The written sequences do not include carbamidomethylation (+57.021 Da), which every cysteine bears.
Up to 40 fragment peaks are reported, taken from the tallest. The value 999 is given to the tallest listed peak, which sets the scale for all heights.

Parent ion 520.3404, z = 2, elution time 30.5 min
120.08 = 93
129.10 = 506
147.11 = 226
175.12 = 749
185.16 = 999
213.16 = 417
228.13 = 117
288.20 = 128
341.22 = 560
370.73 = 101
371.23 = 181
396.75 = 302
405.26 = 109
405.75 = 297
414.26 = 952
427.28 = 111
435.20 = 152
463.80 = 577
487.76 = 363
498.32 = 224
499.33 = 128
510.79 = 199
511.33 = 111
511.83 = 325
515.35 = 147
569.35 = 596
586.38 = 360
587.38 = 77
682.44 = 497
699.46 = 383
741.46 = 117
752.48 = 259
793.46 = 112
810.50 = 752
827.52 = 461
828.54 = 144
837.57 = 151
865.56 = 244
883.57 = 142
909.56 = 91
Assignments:
175.12 y1
185.16 a2
213.16 b2
228.13 VQ internal
288.20 y2
341.22 b3
405.75 y7-NH3²⁺
414.26 y7²⁺
427.28 y3-NH3
463.80 y8²⁺
498.32 y4-NH3
511.33 parent-H2O²⁺
511.83 parent-NH3²⁺
515.35 y4
569.35 y5-NH3
586.38 y5
682.44 y6-NH3
699.46 y6
752.48 b7
810.50 y7-NH3
827.52 y7
837.57 a8
865.56 b8
909.56 y8-NH3
First choice: LVQLAARLR
Estimated probability: 99%
Next best: none found
PTMs: none
Chemical formula: C46H86N16O11
Theoretical neutral mass: 1038.6662 Da
Precursor error: +0.0 ppm
Residues the ladder does not order: A6-R7

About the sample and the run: Experimental condition: run type: standard. Ions fragmented via HCD. Material: synthetic peptides.